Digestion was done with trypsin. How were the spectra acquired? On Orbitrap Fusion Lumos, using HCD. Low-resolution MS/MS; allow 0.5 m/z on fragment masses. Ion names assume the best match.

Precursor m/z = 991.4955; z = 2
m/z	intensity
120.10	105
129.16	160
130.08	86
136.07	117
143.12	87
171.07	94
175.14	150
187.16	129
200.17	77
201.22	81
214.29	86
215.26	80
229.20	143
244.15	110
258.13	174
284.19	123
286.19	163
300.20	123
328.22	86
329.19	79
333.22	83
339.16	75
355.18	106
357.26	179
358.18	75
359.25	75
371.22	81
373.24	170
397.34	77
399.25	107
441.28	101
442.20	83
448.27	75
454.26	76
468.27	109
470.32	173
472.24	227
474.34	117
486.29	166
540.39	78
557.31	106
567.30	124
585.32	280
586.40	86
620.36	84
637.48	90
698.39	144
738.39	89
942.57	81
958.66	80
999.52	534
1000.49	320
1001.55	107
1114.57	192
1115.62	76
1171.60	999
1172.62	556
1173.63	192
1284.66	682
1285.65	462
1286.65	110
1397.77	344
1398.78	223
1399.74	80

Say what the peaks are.
175.14	y1
474.34	y4
637.48	y5
738.39	y6
942.57	y8
999.52	y9
1114.57	y10
1171.60	y11
1284.66	y12
1397.77	y13
229.20	b2
300.20	b3
357.26	b4
486.29	b5
585.32	b6
698.39	b7
286.19	y2-H2O
399.25	y3-H2O
620.36	y5-NH3
339.16	b4-H2O
468.27	b5-H2O
567.30	b6-H2O
201.22	a2
557.31	a6
120.10	Imm-F
136.07	Imm-Y
586.40	b6 isotope
1000.49	y9 isotope
1115.62	y10 isotope
1172.62	y11 isotope
1285.65	y12 isotope
1398.78	y13 isotope

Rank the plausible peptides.
LDAGEVIIGDGGFTYGLER (confident)